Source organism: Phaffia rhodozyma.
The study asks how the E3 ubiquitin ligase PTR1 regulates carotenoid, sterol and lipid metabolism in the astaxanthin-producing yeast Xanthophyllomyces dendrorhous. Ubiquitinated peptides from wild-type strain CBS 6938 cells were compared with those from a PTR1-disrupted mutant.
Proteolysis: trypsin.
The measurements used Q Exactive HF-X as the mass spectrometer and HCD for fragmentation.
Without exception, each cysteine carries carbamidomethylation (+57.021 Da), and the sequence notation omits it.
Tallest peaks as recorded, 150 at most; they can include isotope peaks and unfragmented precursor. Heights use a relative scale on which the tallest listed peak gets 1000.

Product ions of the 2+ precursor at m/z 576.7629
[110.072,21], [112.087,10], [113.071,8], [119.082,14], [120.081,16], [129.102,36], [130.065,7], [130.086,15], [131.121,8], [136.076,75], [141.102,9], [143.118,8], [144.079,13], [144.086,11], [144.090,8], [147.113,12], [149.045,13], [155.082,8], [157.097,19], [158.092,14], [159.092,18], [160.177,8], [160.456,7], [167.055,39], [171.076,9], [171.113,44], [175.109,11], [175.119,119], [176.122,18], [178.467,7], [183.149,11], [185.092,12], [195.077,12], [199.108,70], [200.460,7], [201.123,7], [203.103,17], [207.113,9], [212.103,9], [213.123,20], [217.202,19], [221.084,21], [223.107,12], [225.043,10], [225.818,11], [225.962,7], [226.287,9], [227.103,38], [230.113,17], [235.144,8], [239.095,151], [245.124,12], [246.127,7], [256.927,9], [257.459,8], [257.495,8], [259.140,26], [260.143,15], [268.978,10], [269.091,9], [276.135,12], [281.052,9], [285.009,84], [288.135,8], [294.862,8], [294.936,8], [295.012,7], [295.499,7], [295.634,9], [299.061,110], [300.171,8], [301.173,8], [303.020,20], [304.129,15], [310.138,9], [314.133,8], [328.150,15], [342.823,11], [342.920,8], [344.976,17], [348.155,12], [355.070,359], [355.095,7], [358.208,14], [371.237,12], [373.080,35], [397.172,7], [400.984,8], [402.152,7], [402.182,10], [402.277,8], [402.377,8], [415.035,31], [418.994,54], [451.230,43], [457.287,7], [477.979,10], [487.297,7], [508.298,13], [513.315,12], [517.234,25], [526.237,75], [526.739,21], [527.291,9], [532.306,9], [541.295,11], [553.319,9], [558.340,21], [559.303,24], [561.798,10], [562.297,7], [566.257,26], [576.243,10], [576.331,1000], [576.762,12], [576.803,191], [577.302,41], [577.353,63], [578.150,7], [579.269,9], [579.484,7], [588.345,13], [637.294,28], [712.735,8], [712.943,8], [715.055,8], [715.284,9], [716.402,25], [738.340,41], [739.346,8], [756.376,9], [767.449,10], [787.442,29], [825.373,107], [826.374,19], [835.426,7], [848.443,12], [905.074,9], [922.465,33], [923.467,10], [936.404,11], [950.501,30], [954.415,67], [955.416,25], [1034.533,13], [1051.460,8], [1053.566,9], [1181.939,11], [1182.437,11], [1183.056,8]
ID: TPESTADFER - near certain
Chemical formula: C48H73N13O20
Calculated monoisotopic mass: 1151.5095 Da
Precursor error: +1.5 ppm
Intensity explained: 19%
Backbone bonds with an ion: 8 of 9
Source protein: rRNA processing protein Rrp5 (A0A0F7SEG1)
Location: 1067-1076
Organism: Phaffia rhodozyma
Residues whose order the peaks leave open: F8-E9
Fragment assignments: 175.119: y1 +R, 451.230: y3 +FE, 566.257: y4 +D, 637.294: y5 +A, 738.340: y6 +T, 825.373: y7 +S, 954.415: y8 +E, 1051.460: y9 +P, 526.237: y9++, 199.108: b2 +TP, 328.150: b3 +E, 158.092: y1-NH3, 936.404: y8-H2O, 517.234: y9-H2O++, 310.138: b3-H2O, 397.172: b4-H2O, 171.113: a2, 576.762: parent++, 314.133: int. PES, 112.087: imm(R-NH3), 120.081: imm(F), 176.122: y1 isotope, 526.739: y9++ isotope, 739.346: y6 isotope, 826.374: y7 isotope, 955.416: y8 isotope